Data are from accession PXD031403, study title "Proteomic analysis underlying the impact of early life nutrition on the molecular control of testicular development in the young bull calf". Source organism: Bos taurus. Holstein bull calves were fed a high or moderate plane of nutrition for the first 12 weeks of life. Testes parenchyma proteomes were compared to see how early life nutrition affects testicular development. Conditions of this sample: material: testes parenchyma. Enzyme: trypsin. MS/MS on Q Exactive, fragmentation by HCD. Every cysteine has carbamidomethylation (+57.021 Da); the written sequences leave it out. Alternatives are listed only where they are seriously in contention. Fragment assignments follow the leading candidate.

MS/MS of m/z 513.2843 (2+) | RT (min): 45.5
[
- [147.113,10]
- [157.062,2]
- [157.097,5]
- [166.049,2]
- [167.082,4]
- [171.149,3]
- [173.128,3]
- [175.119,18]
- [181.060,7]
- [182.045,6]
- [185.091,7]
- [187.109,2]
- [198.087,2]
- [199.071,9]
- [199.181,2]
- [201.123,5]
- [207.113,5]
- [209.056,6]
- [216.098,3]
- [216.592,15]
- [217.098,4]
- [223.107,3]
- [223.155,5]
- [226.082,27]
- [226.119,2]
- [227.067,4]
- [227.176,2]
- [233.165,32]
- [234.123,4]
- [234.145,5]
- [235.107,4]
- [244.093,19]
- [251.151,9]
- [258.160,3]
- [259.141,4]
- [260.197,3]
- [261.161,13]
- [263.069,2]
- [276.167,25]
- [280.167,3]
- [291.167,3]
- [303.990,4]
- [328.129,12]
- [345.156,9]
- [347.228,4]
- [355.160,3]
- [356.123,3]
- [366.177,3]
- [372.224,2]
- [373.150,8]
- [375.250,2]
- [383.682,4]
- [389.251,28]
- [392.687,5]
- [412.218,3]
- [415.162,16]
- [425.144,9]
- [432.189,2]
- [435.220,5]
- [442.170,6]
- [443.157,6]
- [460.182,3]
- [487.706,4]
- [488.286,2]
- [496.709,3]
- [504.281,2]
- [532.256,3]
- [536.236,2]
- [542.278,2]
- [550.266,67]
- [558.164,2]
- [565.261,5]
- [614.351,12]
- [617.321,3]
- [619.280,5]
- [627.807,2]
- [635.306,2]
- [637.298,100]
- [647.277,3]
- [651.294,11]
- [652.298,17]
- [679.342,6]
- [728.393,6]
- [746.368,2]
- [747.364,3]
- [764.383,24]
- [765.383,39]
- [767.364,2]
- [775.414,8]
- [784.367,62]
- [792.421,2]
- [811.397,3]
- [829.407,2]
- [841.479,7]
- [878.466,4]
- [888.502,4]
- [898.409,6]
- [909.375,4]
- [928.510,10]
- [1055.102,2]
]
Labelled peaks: {"y1 +K": 147.113, "y2 +S": 234.145, "y3 +L": 347.228, "y7": 775.414, "y8 +L": 888.502, "b2 +HL": 251.151, "b3 +D": 366.177, "b6 +VVD": 679.342, "b7 +L": 792.421, "a2": 223.155, "precursor-H2O²⁺": 504.281}
Leading candidate: HLDVVDLSK
Posterior probability: 0.90
PTMs: none
Calculated monoisotopic mass: 1024.5553 Da
Error: -1.2 ppm
Bond coverage: 6 of 8
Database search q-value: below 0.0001
Neutral mass: 1024.554 Da
Order taken from the database: V4-D6